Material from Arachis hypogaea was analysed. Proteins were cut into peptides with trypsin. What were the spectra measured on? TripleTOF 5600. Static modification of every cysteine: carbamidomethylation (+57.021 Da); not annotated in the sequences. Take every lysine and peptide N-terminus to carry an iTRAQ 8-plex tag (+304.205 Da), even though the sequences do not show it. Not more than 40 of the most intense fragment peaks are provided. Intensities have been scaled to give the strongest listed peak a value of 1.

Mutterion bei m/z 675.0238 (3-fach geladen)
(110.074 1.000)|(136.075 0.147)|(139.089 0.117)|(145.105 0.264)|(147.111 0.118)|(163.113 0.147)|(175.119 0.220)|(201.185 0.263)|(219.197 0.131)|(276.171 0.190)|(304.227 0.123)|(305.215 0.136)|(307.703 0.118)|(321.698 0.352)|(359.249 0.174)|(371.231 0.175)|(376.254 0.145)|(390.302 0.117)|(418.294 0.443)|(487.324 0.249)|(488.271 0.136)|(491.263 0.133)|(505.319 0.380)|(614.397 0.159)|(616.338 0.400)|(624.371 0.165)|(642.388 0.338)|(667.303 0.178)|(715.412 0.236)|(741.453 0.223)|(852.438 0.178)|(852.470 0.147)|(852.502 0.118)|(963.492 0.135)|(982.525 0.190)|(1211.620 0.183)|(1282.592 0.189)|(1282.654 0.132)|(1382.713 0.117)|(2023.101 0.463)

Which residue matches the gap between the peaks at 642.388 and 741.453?
Between the peaks lies a gap of 99.065, matching valine (V), for which the residue mass is 99.068.

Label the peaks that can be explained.
y1: 175.119
y5: 616.338
y6: 715.412
y7: 852.470
y8 2+: 491.263
y10: 1211.620
y11: 1282.654
b1: 418.294
b3: 642.388
b3 2+: 321.698
b4: 741.453
b4 2+: 371.231
y8-H2O: 963.492
b2-H2O: 487.324
b3-H2O: 624.371
a1: 390.302
a3: 614.397
p: 2023.101
whole tag: 305.215

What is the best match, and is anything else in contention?
  LSHVATEEHVQEAIR [99%]